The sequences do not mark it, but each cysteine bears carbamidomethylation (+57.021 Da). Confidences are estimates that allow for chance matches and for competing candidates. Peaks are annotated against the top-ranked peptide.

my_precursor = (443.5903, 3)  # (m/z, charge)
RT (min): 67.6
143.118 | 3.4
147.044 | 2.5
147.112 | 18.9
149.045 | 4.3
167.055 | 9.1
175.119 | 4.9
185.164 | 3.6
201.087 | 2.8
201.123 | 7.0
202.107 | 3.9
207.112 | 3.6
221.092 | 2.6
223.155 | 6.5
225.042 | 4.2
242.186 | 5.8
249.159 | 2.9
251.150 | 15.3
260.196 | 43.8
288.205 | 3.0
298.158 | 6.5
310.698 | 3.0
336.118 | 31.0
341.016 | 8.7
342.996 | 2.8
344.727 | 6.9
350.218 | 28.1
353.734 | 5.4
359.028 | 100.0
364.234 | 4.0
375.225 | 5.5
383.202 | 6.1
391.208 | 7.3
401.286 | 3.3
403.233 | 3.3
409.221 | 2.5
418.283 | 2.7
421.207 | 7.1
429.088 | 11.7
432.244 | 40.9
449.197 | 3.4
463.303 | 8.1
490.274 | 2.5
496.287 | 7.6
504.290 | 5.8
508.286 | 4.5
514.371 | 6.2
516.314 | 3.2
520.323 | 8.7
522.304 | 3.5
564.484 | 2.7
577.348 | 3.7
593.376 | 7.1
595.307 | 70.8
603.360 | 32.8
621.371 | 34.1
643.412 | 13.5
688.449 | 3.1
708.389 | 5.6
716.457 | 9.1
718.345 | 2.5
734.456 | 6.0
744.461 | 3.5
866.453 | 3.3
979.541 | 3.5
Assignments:
147.112  y1
185.164  a2
221.092  int YG
223.155  int LH-CO
242.186  y2-H2O
251.150  int LH
260.196  y2
298.158  y5(2+)
336.118  int YGD
350.218  b3
364.234  int LHI
375.225  y3
409.221  int HIGT
432.244  y4
463.303  b4
490.274  y9(2+)
520.323  b5
593.376  a6
595.307  y5
603.360  b6-H2O
621.371  b6
708.389  y6
734.456  b7
866.453  y8
979.541  y9
Best match: VLHIGTIYGDLK
Certainty: secure
Modifications: none; Elemental formula: C62H101N15O17; Monoisotopic mass: 1327.7500 Da; Error: -0.7 ppm; Intensity explained: 58%; Cleavages seen: 9 of 11; Species: Homo sapiens

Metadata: This sample is of Homo sapiens origin. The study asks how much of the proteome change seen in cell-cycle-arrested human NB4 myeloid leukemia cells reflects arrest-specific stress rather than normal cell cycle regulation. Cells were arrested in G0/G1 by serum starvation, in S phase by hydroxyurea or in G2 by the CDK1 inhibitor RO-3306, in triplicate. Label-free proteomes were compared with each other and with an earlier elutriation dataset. Experimental condition: strain: NB4; material: cells; medium: RPMI-1640; method: label-free nanoLC-MS/MS, Q Exactive, Top10 HCD. Fragmentation: HCD.